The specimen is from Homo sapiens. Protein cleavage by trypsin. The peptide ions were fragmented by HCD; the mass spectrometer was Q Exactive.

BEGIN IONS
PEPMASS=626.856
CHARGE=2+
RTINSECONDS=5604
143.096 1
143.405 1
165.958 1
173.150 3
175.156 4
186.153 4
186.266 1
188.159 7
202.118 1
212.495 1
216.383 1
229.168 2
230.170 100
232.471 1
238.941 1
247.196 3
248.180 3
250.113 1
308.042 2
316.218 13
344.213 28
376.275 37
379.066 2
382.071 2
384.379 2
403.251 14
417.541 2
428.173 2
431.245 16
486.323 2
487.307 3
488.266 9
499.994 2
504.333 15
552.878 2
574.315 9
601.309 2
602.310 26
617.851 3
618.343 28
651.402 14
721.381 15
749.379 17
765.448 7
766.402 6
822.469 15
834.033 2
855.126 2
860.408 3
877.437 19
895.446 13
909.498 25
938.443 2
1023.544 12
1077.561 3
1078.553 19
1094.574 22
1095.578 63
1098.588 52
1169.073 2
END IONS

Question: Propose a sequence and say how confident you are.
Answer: (tmt)-NSGNFQK(tmt) [high]

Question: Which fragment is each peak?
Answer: whole tag = 230.170, a1+ = 316.218, b1+ = 344.213, y1+ = 376.275, a2+ = 403.251, b2+ = 431.245, y2-H2O+ = 486.323, y2-NH3+ = 487.307, b3+ = 488.266, y2+ = 504.333, a4+ = 574.315, b4+ = 602.310, p-H2O++ = 617.851, p-NH3++ = 618.343, y3+ = 651.402, a5+ = 721.381, b5+ = 749.379, y4+ = 765.448, y5+ = 822.469, b6-NH3+ = 860.408, b6+ = 877.437, y6+ = 909.498

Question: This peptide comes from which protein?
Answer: ATP-dependent DNA helicase Q1 (RECQL, P46063), residues 619 to 625.

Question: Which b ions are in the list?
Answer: b1, b2, b3, b4, b5 and b6.

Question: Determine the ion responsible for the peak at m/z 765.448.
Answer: The signal at m/z 765.448 is annotated y4+: the last 4 residues (NFQK), charge 1+.